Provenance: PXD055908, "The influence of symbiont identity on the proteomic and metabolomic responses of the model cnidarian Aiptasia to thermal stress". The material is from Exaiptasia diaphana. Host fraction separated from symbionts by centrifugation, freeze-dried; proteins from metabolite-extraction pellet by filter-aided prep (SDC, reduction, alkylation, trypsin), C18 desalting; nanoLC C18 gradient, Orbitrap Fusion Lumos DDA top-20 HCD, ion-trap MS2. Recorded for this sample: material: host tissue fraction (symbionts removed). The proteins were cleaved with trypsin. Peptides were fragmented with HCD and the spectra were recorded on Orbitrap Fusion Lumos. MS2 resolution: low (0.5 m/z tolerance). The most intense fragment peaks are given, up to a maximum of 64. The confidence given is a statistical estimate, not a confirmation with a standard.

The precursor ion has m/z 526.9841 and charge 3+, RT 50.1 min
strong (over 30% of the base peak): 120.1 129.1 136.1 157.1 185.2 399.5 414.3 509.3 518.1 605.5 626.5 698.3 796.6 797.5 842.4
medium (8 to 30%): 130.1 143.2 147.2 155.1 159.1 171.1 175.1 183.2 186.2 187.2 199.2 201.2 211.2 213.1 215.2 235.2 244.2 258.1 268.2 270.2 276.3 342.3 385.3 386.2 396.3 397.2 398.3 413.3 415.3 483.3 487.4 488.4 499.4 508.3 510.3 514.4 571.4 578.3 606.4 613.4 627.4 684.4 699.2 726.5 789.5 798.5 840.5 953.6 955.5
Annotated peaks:
147.2 y1 +K
414.3 y4 +PGL
626.5 y6 +VI
796.6 y8 +GL
605.5 y12^2+
698.3 y14^2+ +GK
185.2 b2 +AI
684.4 b7
840.5 b9 +VG
953.6 b10 +L
129.1 y1-H2O
396.3 y4-H2O
509.3 y5-H2O
157.1 a2
342.3 a4
415.3 y4 isotope
Suggested sequence: AIGKPC[+57.0215]GVGLVIPGLK (0.99)
Mods: carbamidomethylation on C6
Monoisotopic mass: 1577.9327 Da
Precursor mass error: -1.4 ppm
Explained intensity: 39%
Protein match: Calponin-homology (CH) domain-containing protein (A0A913WYH0)
Residues: 2557-2572
Organism: Exaiptasia diaphana